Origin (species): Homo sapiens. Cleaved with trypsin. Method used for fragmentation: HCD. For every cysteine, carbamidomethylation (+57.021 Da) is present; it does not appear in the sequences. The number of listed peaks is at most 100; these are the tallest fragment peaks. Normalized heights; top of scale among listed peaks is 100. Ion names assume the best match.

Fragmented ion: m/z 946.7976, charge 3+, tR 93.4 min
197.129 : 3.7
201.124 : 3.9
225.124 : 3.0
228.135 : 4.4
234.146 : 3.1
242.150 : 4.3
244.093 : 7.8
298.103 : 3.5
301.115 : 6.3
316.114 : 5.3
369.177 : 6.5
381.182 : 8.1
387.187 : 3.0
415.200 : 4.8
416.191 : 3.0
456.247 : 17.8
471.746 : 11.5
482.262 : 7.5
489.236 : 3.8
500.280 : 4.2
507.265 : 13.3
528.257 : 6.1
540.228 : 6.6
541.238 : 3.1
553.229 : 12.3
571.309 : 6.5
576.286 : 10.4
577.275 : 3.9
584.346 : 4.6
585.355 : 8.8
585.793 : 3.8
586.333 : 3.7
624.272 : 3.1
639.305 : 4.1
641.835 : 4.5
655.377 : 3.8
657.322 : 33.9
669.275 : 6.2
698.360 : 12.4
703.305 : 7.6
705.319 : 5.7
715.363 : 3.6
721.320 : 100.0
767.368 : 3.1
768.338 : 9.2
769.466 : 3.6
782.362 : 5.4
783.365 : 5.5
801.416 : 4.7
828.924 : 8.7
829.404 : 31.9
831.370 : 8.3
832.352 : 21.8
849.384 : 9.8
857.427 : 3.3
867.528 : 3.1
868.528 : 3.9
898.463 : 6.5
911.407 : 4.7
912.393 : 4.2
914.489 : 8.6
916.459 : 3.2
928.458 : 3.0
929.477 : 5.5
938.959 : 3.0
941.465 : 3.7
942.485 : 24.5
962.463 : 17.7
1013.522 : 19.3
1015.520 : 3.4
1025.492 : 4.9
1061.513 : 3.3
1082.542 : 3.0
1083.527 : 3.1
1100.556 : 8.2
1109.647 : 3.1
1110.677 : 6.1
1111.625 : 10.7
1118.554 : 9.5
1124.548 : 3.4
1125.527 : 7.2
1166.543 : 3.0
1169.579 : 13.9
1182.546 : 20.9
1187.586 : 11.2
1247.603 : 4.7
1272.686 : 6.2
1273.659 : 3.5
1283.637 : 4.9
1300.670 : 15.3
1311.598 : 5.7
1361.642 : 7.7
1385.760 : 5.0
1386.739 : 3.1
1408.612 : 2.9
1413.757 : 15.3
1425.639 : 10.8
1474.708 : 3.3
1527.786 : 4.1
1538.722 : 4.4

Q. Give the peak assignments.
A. 234.146 [y2 +SK]; 381.182 [y3 +M[Oxidation]]; 553.229 [y5 +GD]; 624.272 [y6 +A]; 721.320 [y7 +P]; 849.384 [y8 +Q]; 962.463 [y9 +L]; 1125.527 [y10 +Y]; 1182.546 [y11 +G]; 1311.598 [y12 +E]; 1425.639 [y13 +N]; 1538.722 [y14 +L]; 528.257 [b4]; 698.360 [b6 +GL]; 829.404 [b7 +M]; 415.200 [b7^2]; 942.485 [b8 +I]; 471.746 [b8^2]; 1013.522 [b9 +A]; 507.265 [b9^2]; 1100.556 [b10 +S]; 1187.586 [b11 +S]; 1300.670 [b12 +L]; 1413.757 [b13 +L]; 1527.786 [b14 +N]; 828.924 [b15^2 +E]; 857.427 [b16^2 +G]; 938.959 [b17^2 +Y]; 657.322 [y7-64]; 703.305 [y7-18]; 831.370 [y8-18]; 832.352 [y8-17]; 416.191 [y8-18^2]; 898.463 [y9-64]; 1361.642 [y13-64]; 1408.612 [y13-17]; 1118.554 [y21-18^2]; 1082.542 [b10-18]; 1083.527 [b10-17]; 1169.579 [b11-18]; 1283.637 [b12-17]; 641.835 [b12-18^2]; 914.489 [a8]; 1385.760 [a13]; 201.124 [internal SL]; 228.135 [internal LN]; 242.150 [internal LQ]; 244.093 [internal NE]; 301.115 [internal NEG]

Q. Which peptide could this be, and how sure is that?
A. NRQEGLMIASSLLNEGYLQPAGDM[Oxidation]SK
Estimated confidence: 99%

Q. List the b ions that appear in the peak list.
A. b4, b6, b7, b8, b9, b10, b11, b12, b13, b14, b15, b16 and b17.